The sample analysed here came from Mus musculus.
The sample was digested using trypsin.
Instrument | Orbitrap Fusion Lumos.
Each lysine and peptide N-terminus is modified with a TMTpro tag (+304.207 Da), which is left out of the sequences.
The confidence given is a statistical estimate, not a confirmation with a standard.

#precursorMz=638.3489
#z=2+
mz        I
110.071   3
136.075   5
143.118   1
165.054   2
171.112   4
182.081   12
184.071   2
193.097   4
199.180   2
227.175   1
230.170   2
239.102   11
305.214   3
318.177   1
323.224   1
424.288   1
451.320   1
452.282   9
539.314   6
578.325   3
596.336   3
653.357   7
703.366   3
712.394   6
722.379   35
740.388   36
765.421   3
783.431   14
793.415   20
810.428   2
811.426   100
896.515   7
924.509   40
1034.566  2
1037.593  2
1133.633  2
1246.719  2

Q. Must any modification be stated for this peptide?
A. No, nothing to report.

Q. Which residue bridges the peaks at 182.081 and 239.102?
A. A gap of 57.021 fits glycine (G), residue mass 57.021.

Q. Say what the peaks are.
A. 182.081 -> y1; 239.102 -> y2; 452.282 -> b1; 539.314 -> b2; 596.336 -> b3; 653.357 -> b4; 740.388 -> b5; 811.426 -> b6; 924.509 -> b7; 1037.593 -> b8; 578.325 -> b3-H2O; 722.379 -> b5-H2O; 793.415 -> b6-H2O; 424.288 -> a1; 712.394 -> a5; 783.431 -> a6; 896.515 -> a7; 143.118 -> int(IG-CO); 171.112 -> int(IG); 199.180 -> int(II-CO); 227.175 -> int(II); 136.075 -> Y immonium; 305.214 -> intact tag

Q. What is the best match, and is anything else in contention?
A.
#1 FSGGSAIIGY (confident)

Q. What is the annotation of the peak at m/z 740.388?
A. mz=740.388; ion=b5; description=the first 5 residues (FSGGS), charge 1+